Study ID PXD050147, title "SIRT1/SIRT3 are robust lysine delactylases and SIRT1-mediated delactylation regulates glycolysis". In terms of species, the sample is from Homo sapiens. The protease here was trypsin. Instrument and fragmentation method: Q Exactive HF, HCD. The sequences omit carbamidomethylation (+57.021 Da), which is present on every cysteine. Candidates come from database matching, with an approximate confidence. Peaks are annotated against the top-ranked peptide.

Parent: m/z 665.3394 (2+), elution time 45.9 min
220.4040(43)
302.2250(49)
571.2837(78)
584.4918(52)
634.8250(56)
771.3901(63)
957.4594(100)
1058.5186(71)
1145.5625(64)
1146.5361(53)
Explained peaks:
571.2837,y5
771.3901,y6 +K(lac)
957.4594,y8 +GE
1058.5186,y9 +T
1145.5625,y10 +S
Interpretation: ALSTGEK(lac)GFGYK
P(correct): 40%
Alternatives: none close
Observed mass: 1328.664 Da